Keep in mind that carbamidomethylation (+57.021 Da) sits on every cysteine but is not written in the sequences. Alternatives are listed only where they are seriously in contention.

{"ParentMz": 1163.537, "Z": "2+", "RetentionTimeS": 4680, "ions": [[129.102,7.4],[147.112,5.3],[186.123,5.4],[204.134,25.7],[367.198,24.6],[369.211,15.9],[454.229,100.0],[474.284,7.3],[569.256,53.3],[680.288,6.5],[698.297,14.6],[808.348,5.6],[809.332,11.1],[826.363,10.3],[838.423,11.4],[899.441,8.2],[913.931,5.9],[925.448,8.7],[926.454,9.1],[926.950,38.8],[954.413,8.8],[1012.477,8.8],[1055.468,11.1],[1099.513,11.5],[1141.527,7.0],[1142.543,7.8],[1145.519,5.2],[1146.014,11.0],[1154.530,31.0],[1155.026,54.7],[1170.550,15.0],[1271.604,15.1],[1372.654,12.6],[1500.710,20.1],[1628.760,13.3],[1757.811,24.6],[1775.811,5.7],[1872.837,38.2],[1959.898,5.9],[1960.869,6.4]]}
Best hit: RGFLGSGYSSSATTQQEN(deam)SYGK, probability 0.99
Modifications: deamidation on N18
Chemical formula: C98H148N28O38
Calculated monoisotopic mass: 2325.0509 Da
Share of listed intensity explained: 84%
Organism: Homo sapiens
Neutral mass: 2325.059 Da
Stretches of unproven order: R1-L4, G5-Y8
Ion assignments:
* 454.229 = y4
* 1155.026 = precursor-17^2+
* 569.256 = y5
* 1872.837 = b18
* 1154.530 = precursor-18^2+
* 204.134 = y2
* 367.198 = y3
* 1757.811 = b17
* 1500.710 = b15
* 1271.604 = b13
* 1170.550 = b12
* 698.297 = y6
* 1628.760 = b16
* 1372.654 = b14
* 1099.513 = b11
* 838.423 = b8
* 809.332 = y7-17
* 1055.468 = y9
* 826.363 = y7
* 926.454 = b9 isotope
* 954.413 = y8
* 1012.477 = b10
* 925.448 = b9
* 129.102 = y1-18
* 474.284 = b4
* 680.288 = y6-18
* 1959.898 = b19
* 808.348 = y7-18
* 186.123 = y2-18
* 147.112 = y1

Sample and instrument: Source species: Homo sapiens. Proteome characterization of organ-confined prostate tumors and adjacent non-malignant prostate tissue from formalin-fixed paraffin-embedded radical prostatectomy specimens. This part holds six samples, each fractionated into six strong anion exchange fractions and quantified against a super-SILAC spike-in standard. Recorded for this sample: material: prostate tissue, FFPE radical prostatectomy; extract: whole cell protein extract, FASP digest; method: super-SILAC spike-in, SAX fractionation, Q Exactive. Digestion was done with trypsin. Fragmentation type: HCD.